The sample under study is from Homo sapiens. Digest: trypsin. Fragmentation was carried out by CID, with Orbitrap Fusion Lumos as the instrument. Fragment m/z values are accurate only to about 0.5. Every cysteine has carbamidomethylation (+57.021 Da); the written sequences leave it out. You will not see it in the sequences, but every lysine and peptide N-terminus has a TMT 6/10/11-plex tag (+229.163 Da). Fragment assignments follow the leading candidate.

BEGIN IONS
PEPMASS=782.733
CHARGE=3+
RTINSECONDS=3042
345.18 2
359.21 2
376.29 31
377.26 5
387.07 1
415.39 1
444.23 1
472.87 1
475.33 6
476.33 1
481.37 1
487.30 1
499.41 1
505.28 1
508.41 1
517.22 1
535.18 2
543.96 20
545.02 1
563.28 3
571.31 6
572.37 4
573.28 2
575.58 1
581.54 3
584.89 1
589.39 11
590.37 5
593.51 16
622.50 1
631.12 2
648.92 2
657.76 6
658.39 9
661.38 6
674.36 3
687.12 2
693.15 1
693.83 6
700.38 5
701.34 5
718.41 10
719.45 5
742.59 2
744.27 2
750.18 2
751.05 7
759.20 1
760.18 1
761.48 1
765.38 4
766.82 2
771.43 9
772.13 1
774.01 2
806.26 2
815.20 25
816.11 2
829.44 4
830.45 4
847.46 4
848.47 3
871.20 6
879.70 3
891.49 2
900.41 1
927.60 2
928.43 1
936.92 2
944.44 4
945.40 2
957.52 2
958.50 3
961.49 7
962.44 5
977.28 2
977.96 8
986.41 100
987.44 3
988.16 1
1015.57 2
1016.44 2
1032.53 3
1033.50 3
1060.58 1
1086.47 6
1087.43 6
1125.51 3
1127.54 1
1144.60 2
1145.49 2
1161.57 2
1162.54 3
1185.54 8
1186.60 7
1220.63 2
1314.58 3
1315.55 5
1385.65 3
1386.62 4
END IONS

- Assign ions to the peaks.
  y1 (376.29) | y2 (475.33) | y3 (589.39) | y4 (718.41) | y5 (847.46) | y6 (961.49) | y7 (1032.53) | y8 (1161.57) | b4 (571.31) | b7 (957.52) | b8 (1086.47) | b8^2 (543.96) | b9 (1185.54) | b9^2 (593.51) | b10 (1314.58) | b10^2 (657.76) | b11 (1385.65) | b16^2 (986.41) | y5-17 (830.45) | y6-17 (944.44) | b13^2 or y12-18^2 (815.20) | y1+i (377.26) | y2+i (476.33) | y3+i (590.37) | y4+i (719.45) | y6-17+i (945.40) | y6+i (962.44) | y7+i (1033.50) | b9+i (1186.60)

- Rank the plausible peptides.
  GNGIEEQEVEANEENVK
Conf.: 0.99
Could also be: none close

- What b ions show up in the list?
  b4, b7, b8, b9, b10, b11 and b16.

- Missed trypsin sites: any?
  Zero.

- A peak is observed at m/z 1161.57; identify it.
  The identity of the m/z 1161.57 peak is y8: the last 8 residues (EANEENVK), charge 1+.

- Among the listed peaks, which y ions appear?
  y1, y2, y3, y4, y5, y6, y7 and y8.